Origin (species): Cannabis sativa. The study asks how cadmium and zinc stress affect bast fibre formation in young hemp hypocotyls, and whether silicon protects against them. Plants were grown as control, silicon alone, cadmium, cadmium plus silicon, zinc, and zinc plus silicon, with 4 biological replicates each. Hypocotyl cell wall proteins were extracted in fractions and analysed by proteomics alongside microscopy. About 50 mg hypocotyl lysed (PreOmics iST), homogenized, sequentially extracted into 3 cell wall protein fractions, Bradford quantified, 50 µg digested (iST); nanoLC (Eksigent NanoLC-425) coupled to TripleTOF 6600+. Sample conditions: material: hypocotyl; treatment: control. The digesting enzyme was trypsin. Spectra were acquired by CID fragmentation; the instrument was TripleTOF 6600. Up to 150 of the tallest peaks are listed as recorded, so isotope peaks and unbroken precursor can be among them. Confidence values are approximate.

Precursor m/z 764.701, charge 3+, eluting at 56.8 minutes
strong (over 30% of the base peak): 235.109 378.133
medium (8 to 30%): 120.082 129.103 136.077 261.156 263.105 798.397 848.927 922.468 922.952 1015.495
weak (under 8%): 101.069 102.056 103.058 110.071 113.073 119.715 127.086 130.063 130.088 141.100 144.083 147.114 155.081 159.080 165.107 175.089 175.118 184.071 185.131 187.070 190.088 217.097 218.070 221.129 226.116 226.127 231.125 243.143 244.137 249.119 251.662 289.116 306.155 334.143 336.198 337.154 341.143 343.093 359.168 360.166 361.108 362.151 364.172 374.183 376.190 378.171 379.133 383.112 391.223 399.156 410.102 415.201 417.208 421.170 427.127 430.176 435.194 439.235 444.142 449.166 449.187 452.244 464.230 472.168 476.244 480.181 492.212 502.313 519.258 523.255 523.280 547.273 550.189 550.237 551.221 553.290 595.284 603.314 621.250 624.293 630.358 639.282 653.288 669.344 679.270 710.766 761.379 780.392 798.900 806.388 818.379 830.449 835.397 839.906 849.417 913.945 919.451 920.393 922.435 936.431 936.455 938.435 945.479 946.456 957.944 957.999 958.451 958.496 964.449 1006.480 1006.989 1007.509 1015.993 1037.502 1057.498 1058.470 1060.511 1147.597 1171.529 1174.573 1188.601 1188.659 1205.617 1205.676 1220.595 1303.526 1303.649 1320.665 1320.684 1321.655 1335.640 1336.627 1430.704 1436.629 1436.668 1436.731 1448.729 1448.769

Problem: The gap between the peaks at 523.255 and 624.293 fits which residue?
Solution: Peak-to-peak difference 101.038; matches threonine (T), residue mass 101.048.

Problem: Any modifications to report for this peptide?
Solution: No, none to report.

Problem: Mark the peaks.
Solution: 147.114 = y(1); 261.156 = y(2); 376.190 = y(3); 523.255 = y(4); 624.293 = y(5); 835.397 = y(7); 936.431 = y(8); 1205.617 = y(10); 603.314 = y(10)^2; 1320.665 = y(11); 1448.729 = y(12); 798.397 = y(13)^2; 848.927 = y(14)^2; 922.468 = y(15)^2; 957.999 = y(16)^2; 1015.495 = y(17)^2; 263.105 = b(2); 378.133 = b(3); 449.166 = b(4); 129.103 = y(1)-18; 130.088 = y(1)-17; 243.143 = y(2)-18; 244.137 = y(2)-17; 359.168 = y(3)-17; 818.379 = y(7)-17; 1188.601 = y(10)-17; 1303.649 = y(11)-17; 1430.704 = y(12)-18; 839.906 = y(14)-18^2; 913.945 = y(15)-17^2; 1006.480 = y(17)-18^2; 679.270 = b(6)-18; 235.109 = a(2); 421.170 = a(4); 159.080 = internal DA-28; 187.070 = internal DA; 334.143 = internal FDA; 435.194 = internal DAFT; 492.212 = internal TFQD; 101.069 = imm. Q; 120.082 = imm. F; 379.133 = b(3) 13C; 798.900 = y(13)^2 13C; 849.417 = y(14)^2 13C; 958.496 = y(16)^2 13C; 1006.989 = y(17)-18^2 13C; 1015.993 = y(17)^2 13C

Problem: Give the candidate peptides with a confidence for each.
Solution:
1. DFDAFTFQDLRTPNTFDNK	very high